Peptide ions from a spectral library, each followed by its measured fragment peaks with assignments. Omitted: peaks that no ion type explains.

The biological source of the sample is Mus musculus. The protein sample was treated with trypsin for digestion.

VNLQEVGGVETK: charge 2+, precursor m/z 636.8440
101.071 13 immonium Q
102.055 11 immonium E
129.102 54 y1-H2O
130.086 19 y1-NH3
147.113 28 y1
186.123 11 a2
197.092 15 b2-NH3
214.118 100 b2
242.149 16 LQ internal
248.160 25 y2
327.202 22 b3
359.194 13 y3-H2O
377.203 11 y3
533.294 11 y5
590.314 55 y6
689.383 42 y7
800.417 17 y8-H2O
818.424 57 y8
929.458 30 y9-NH3
946.480 30 y9
1059.567 30 y10
Posterior probability: 0.99

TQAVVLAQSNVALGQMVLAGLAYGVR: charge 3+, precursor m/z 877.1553
101.071 8 immonium Q
136.076 17 immonium Y
171.113 7 AV internal
175.119 19 y1
185.129 7 LA internal
186.087 11 GQ internal
230.113 32 b2
299.171 14 QAV internal
301.151 40 b3
331.209 17 y3
400.219 35 b4
481.277 7 b5-H2O
494.273 24 y4
499.288 22 b5
565.309 24 y5
612.372 20 b6
678.396 14 y6
683.411 14 b7
735.414 100 y7
806.450 71 y8
811.468 11 b8
919.534 73 y9
1012.541 7 b10
1018.604 50 y10
1111.615 14 b11
1149.642 24 y11
1182.639 12 b12
1277.713 10 y12
1334.728 31 y13
1447.808 11 y14
1518.838 10 y15
Posterior probability: 0.99

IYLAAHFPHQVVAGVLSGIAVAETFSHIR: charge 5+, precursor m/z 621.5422
102.055 13 immonium E
120.081 65 immonium F
136.076 41 immonium Y
143.118 41 VA-CO internal
171.113 29 VA internal
175.119 14 y1
242.150 21 GIA internal
249.159 21 a2
258.145 25 LSG internal
277.154 19 b2
329.181 19 SGIA internal
480.748 28 y8++
512.293 24 y4
530.281 21 y9++
565.801 37 y10++
589.808 61 b10++
639.343 58 b11++
650.854 12 y12++
659.361 26 y5
688.877 37 b12++
694.369 22 y13++
752.906 100 b14++
760.409 41 y6
802.441 32 b15++
889.452 38 y7
960.489 76 y8
1059.556 22 y9
1130.591 19 y10
Posterior probability: 0.99

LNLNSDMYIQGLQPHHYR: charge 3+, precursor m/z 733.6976
101.071 9 immonium Q
104.053 8 immonium M
110.072 13 immonium H
136.076 26 immonium Y
175.119 25 y1
200.139 29 a2
202.082 7 NS internal
211.108 24 b2-NH3
228.134 100 b2
317.109 7 NSD internal
334.106 9 SDM internal
338.182 17 y2
475.241 18 y3
497.170 7 SDMY internal
559.781 13 y9-NH3++
624.834 10 y10++
709.353 83 y5
771.884 13 y12++
820.386 8 y6-NH3
837.411 22 y6
872.912 12 y14++
873.416 17 y14++ isotope
921.425 9 y15-NH3++
929.937 17 y15++
950.499 8 y7
986.475 13 y16++
1007.516 43 y8
1135.576 41 y9
1248.656 17 y10
1411.729 8 y11
Posterior probability: 0.99

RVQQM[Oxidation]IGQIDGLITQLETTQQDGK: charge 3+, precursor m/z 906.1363
101.071 32 immonium Q
120.081 51 b2-NH3++
129.102 50 y1-H2O
147.113 26 y1
197.129 21 IT-H2O internal
204.134 32 y2
215.137 20 IT internal
230.113 43 TQ internal
286.140 32 IDG internal
319.162 28 y3
343.194 19 ITQ internal
430.196 21 y4-NH3
447.220 26 y4
479.250 35 b8++
535.792 27 b9++
558.250 23 y5-NH3
575.276 27 y5
621.817 71 b11++
659.326 30 b5
676.322 43 y6
678.357 24 b12++
772.413 54 b6
777.372 83 y7
829.438 23 b7
888.414 35 y8-H2O
957.492 78 b8
1019.498 93 y9
1070.587 32 b9
1130.530 26 y10-NH3
1147.562 31 y10
1185.602 24 b10
1242.626 62 b11
1248.608 100 y11
1355.712 57 b12
1361.675 27 y12
1468.781 26 b13
Posterior probability: 0.99